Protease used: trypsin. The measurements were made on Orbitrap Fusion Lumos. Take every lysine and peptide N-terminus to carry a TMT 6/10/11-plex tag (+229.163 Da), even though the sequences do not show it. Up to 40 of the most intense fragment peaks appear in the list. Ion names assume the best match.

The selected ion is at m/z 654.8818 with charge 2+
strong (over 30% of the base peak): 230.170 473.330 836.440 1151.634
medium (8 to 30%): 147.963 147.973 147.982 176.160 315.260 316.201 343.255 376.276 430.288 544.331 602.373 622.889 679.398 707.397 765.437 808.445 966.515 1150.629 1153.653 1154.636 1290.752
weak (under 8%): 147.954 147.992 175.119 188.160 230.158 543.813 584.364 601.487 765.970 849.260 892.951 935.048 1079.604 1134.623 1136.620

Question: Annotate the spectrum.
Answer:
  376.276 y1
  473.330 y2
  602.373 y3
  765.437 y4
  966.515 y6
  343.255 b1
  430.288 b2
  544.331 b3
  707.397 b4
  836.440 b5
  584.364 y3-H2O
  315.260 a1
  679.398 a4
  808.445 a5
  230.170 cleaved tag

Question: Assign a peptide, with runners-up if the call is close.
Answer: LSNYEPK [0.99]

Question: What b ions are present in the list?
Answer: b1, b2, b3, b4 and b5.

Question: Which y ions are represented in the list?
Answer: y1, y2, y3, y4 and y6.

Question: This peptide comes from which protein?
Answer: IKBKB interacting protein (IKBIP, A0A8C0QDP1), residues 257 to 263.